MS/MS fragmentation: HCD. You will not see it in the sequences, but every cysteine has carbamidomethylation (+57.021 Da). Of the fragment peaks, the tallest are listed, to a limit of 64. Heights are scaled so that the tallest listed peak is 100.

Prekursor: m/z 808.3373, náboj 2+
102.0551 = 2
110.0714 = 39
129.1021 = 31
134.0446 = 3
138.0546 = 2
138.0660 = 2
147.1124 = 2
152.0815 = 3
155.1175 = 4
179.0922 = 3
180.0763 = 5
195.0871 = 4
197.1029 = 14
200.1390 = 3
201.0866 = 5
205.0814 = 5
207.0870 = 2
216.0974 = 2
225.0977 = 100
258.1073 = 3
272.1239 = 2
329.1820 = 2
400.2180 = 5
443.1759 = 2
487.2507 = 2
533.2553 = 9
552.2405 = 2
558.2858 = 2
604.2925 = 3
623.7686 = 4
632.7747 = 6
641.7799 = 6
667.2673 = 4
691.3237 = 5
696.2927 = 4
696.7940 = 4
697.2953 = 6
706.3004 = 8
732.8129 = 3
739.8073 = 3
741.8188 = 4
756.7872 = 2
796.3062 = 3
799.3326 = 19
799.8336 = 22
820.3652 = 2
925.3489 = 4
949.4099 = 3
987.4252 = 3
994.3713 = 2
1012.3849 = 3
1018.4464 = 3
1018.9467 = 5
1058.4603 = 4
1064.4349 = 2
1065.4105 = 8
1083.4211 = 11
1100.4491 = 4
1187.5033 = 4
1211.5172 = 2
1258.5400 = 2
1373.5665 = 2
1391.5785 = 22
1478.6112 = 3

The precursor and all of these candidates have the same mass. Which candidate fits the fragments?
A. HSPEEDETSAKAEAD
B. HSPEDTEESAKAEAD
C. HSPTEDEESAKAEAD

HSPTEDEESAKAEAD (C).

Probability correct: 0.99
Peak annotations:
y1: 134.0446
y2: 205.0814
y5: 533.2553
y6: 604.2925
y7: 691.3237
y8: 820.3652
y9: 949.4099
y10: 1064.4349
y13: 1391.5785
y13^2: 696.2927
y14: 1478.6112
y14^2: 739.8073
b2: 225.0977
b5: 552.2405
b6: 667.2673
b7: 796.3062
b8: 925.3489
b9: 1012.3849
b10: 1083.4211
b11: 1211.5172
b12^2: 641.7799
b13^2: 706.3004
b14^2: 741.8188
y13-H2O: 1373.5665
b2-H2O: 207.0870
b9-H2O: 994.3713
b10-H2O: 1065.4105
b12-H2O^2: 632.7747
b13-H2O^2: 697.2953
b14-H2O^2: 732.8129
a2: 197.1029
parent-H2O^2: 799.3326
internal AK: 200.1390
internal AE: 201.0866
internal AEA: 272.1239
internal KAE: 329.1820
internal AKAE: 400.2180
internal PTED: 443.1759
imm. E: 102.0551
imm. H: 110.0714
y13^2+i: 696.7940
parent-H2O^2+i: 799.8336